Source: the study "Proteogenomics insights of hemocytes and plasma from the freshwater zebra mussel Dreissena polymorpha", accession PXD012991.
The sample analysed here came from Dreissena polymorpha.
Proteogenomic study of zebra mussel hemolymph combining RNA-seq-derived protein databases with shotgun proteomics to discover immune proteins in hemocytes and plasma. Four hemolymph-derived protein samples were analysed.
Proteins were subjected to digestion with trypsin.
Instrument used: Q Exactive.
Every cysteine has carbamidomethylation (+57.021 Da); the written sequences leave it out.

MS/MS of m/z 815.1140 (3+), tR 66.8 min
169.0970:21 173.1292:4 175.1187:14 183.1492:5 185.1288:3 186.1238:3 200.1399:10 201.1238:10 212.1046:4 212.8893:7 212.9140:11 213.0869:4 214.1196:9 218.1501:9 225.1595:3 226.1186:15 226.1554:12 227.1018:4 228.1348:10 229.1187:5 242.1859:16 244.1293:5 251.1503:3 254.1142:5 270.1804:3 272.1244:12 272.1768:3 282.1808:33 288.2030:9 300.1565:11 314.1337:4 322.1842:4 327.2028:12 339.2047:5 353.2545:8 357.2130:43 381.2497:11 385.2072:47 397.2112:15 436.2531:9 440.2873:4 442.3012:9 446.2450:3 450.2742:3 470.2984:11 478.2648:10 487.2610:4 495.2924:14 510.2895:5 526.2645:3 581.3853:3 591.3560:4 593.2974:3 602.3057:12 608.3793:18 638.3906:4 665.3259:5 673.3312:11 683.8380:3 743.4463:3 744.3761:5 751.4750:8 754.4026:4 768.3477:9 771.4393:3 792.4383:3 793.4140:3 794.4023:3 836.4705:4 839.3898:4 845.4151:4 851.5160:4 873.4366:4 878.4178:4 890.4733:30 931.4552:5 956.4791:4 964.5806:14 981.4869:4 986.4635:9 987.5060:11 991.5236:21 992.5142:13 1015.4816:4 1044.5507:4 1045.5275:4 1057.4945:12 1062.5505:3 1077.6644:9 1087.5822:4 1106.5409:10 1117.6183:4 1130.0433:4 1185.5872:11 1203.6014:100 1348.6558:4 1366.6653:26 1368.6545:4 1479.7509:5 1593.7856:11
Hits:
1) IKDLPALVNLYPDTPKNDAFAK	very high
Modifications: none
Chemical formula: C113H179N27O33
Calculated monoisotopic mass: 2442.3159 Da
Precursor error: +1.8 ppm
Share of listed intensity explained: 66%
Organism: Dreissena polymorpha
Residues the ladder does not order: I1-K2, P5-A6, N17-D18, A19-F20, A21-K22
Explained peaks: 169.0970 (internal-PA) | 185.1288 (internal-AL) | 186.1238 (internal-VN-CO) | 200.1399 (y2-H2O) | 201.1238 (y2-NH3) | 213.0869 (internal-PD) | 214.1196 (internal-VN) | 218.1501 (y2) | 225.1595 (b2-NH3) | 226.1554 (internal-PK) | 228.1348 (internal-NL) | 229.1187 (internal-DL) | 242.1859 (b2) | 244.1293 (internal-KD) | 282.1808 (internal-LPA) | 314.1337 (internal-PDT) | 327.2028 (internal-LVN) | 339.2047 (b3-H2O) | 357.2130 (b3) | 381.2497 (internal-PALV) | 397.2112 (y7(2+)) | 436.2531 (y4) | 440.2873 (internal-LVNL) | 442.3012 (a4) | 470.2984 (b4) | 487.2610 (y9-H2O(2+)) | 495.2924 (internal-PALVN) | 526.2645 (internal-PKNDA) | 593.2974 (y11-H2O(2+)) | 602.3057 (y11(2+)) | 608.3793 (internal-PALVNL) | 638.3906 (b6) | 665.3259 (y6) | 673.3312 (internal-PKNDAF) | 683.8380 (y12(2+)) | 751.4750 (b7) | 793.4140 (y7) | 873.4366 (y8-NH3) | 890.4733 (y8) | 964.5806 (b9) | 987.5060 (y18(2+)) | 991.5236 (y9) | 1077.6644 (b10) | 1106.5409 (y10) | 1185.5872 (y11-H2O) | 1203.6014 (y11) | 1348.6558 (y12-H2O) | 1366.6653 (y12) | 1479.7509 (y13) | 1593.7856 (y14)